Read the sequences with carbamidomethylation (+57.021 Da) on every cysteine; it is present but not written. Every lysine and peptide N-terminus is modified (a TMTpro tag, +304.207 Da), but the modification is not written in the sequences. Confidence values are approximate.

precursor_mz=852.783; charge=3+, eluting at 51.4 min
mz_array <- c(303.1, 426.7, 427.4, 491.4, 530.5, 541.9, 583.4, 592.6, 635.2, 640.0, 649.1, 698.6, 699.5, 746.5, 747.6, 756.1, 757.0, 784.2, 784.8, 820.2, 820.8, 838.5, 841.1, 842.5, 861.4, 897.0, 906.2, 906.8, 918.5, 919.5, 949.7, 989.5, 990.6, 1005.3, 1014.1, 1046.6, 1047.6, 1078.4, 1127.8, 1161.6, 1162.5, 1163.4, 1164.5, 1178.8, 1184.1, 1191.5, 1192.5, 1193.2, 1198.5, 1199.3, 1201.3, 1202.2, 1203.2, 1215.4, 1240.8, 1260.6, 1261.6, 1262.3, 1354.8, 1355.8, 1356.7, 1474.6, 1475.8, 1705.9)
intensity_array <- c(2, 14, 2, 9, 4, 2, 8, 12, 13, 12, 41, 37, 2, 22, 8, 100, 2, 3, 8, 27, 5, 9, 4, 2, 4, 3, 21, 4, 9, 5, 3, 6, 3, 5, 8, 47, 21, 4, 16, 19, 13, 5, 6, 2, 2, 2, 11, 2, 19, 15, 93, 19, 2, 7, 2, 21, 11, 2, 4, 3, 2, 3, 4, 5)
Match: KDETTIVDGAGDSEQVAGR - confident, 99%
Modified residues: only the fixed ones | Formula: C94[13C]14H180N26[15N]4O40 | Calculated monoisotopic mass: 2555.3324 Da | Intensity explained: 65% | Cleavage: one end was not made by the enzyme
Assigned peaks: 303.1 is y3, 426.7 is b2(2+), 491.4 is b3(2+), 541.9 is b4(2+), 583.4 is b5-H2O(2+), 592.6 is b5(2+), 640.0 is b6-H2O(2+), 649.1 is b6(2+), 698.6 is b7(2+), 746.5 is y7, 747.6 is y7 M+1, 756.1 is b8(2+), 820.2 is b10(2+), 861.4 is y8, 897.0 is b12-H2O(2+), 906.2 is b12(2+), 918.5 is y9, 919.5 is y9 M+1, 949.7 is b13(2+), 989.5 is y10, 990.6 is y10 M+1, 1014.1 is b14(2+), 1046.6 is y11, 1047.6 is y11 M+1, 1078.4 is b15(2+), 1127.8 is b16(2+), 1161.6 is y12, 1162.5 is y12 M+1, 1191.5 is b18(2+), 1260.6 is y13, 1261.6 is y13 M+1, 1474.6 is y15

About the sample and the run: The sample was prepared from Streptomyces venezuelae. The sample: strain: NRRL B-65442; material: mycelium from agar colonies; time: 5 days; mixed channels: wild type and mtrA deletion, each on MYM agar and R2YE agar; genome: NZ_CP018074.1. Proteolysis was carried out with trypsin. Acquisition: CID on Orbitrap Eclipse. The fragment scans are low resolution (about ±0.5 m/z).